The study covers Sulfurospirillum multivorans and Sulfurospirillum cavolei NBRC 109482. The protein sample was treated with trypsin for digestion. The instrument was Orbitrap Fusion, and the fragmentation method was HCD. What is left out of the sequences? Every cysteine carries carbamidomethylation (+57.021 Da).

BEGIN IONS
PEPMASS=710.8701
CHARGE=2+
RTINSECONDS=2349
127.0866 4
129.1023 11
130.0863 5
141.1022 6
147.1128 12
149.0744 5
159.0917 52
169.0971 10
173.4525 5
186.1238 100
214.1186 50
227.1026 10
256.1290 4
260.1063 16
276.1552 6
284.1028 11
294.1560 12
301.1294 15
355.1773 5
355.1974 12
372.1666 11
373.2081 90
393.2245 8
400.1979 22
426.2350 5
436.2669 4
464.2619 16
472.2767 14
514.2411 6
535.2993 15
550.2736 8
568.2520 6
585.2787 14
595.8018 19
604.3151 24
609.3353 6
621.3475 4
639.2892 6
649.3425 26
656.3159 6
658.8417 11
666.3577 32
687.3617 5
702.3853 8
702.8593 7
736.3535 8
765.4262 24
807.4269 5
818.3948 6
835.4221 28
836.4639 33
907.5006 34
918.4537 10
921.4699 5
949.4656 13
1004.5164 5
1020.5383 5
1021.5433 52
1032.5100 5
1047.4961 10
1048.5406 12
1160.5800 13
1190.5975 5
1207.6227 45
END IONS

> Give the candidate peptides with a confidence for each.
1. NVWNAAVGHVPEK (confident)

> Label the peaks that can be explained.
147.1128 y(1), 276.1552 y(2), 373.2081 y(3), 472.2767 y(4), 609.3353 y(5), 666.3577 y(6), 765.4262 y(7), 836.4639 y(8), 907.5006 y(9), 1021.5433 y(10), 1207.6227 y(11), 604.3151 y(11)++, 214.1186 b(2), 400.1979 b(3), 514.2411 b(4), 585.2787 b(5), 656.3159 b(6), 949.4656 b(9), 1048.5406 b(10), 129.1023 y(1)-H2O, 130.0863 y(1)-NH3, 355.1974 y(3)-H2O, 1004.5164 y(10)-NH3, 1190.5975 y(11)-NH3, 595.8018 y(11)-NH3++, 568.2520 b(5)-NH3, 639.2892 b(6)-NH3, 186.1238 a(2), 921.4699 a(9), 1020.5383 a(10), 227.1026 internal-PE, 294.1560 internal-VGH, 301.1294 internal-WN, 372.1666 internal-WNA, 393.2245 internal-VGHV, 159.0917 imm W

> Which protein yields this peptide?
ABC-type tungstate transport system, periplasmic binding protein (SMUL_2865, A0AA86AQK6, Sulfurospirillum multivorans), residues 153 to 165.